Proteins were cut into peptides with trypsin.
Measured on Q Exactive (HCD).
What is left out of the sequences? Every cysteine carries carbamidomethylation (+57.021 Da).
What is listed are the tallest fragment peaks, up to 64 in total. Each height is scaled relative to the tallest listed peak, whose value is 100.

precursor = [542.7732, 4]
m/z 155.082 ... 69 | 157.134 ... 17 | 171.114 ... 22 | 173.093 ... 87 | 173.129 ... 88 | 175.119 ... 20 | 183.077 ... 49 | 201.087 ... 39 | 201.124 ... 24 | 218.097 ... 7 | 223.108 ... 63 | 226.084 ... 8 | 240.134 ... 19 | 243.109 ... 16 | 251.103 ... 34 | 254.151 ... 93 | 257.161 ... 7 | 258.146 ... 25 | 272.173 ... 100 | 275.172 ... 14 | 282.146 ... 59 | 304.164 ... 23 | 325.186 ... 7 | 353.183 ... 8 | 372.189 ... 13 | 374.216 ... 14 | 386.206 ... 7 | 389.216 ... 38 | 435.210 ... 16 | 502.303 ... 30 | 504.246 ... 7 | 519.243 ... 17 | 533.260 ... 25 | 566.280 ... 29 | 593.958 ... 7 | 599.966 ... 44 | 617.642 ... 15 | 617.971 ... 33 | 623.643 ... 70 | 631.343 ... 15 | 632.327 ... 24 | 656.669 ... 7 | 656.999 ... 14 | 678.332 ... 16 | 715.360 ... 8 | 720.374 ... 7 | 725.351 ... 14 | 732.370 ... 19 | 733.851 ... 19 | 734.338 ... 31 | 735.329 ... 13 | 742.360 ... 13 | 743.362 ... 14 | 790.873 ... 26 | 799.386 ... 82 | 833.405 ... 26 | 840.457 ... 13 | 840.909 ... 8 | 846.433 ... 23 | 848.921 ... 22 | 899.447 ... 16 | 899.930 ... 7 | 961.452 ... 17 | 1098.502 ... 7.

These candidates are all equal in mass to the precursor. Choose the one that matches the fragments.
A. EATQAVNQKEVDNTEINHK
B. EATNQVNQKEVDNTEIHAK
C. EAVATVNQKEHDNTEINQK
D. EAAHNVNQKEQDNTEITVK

Result: C, EAVATVNQKEHDNTEINQK. Match counts for b and y ions: 2 for A, 2 for B, 19 for C and 2 for D.

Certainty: secure
Labelled peaks:
171.114: internal AV
173.093: a2
173.129: internal TV-CO
183.077: b2-H2O
201.087: b2
201.124: internal TV
243.109: internal NQ
257.161: y2-H2O
258.146: y2-NH3
275.172: y2
282.146: b3-H2O
353.183: b4-H2O
372.189: y3-NH3
386.206: internal QKE
389.216: y3
502.303: y4
533.260: y13+++
566.280: y14+++
593.958: b16+++
599.966: y15+++
623.643: y16+++
631.343: y5
656.669: y17+++
656.999: y17+++ 13C
678.332: y11++
715.360: y6-NH3
733.851: y12-NH3++
742.360: y12++
790.873: y13-NH3++
799.386: y13++
846.433: y7
848.921: y14++
899.447: y15++
961.452: y8
1098.502: y9